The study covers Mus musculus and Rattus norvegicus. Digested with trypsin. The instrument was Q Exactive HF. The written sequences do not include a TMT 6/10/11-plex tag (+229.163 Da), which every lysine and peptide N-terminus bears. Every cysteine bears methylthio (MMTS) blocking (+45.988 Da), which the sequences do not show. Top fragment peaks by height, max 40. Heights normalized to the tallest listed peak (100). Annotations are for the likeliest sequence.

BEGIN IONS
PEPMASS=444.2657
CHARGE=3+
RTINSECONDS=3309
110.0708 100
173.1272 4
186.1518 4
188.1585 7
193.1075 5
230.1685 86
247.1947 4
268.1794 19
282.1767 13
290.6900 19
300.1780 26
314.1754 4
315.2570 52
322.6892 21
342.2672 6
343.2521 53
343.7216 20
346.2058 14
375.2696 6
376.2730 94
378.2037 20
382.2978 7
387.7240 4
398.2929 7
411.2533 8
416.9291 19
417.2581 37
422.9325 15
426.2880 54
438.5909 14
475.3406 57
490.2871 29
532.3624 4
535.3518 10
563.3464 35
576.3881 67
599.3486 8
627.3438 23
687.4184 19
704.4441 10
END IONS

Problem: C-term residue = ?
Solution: K = lysine.

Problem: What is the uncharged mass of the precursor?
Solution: Take the m/z, subtract 1.00728, multiply what remains by 3, and you get 1329.775 Da.

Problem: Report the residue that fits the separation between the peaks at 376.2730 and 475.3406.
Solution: A residue mass of 99.0684, that of valine (V), matches the observed gap of 99.0676.

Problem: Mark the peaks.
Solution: y(1) = 376.2730 | y(2) = 475.3406 | y(3) = 576.3881 | y(4) = 704.4441 | b(1) = 343.2521 | b(2) = 490.2871 | b(3) = 627.3438 | b(3)^2 = 314.1754 | b(4)^2 = 378.2037 | y(4)-17 = 687.4184 | y(4)-18^2 = 343.7216 | b(2)-64 = 426.2880 | b(3)-64 = 563.3464 | a(1) = 315.2570 | a(3) = 599.3486 | precursor-64^3 = 422.9325 | precursor-17^3 = 438.5909 | imm(H) = 110.0708 | cleaved tag = 230.1685

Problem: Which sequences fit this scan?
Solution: IM(ox)HQTVK [99%]

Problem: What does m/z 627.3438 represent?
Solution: That peak, m/z 627.3438, is b(3): the first 3 residues (IMH), charge 1+.

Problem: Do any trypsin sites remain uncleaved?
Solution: Missed sites: 0.

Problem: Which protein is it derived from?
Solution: Hexokinase-1 (Hk1, P17710, Mus musculus), residues 930 to 936; the same sequence is also encoded elsewhere (other genes: 1).

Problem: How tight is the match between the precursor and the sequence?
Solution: Calculation gives m/z 444.2688, hence an error of -6.9 ppm.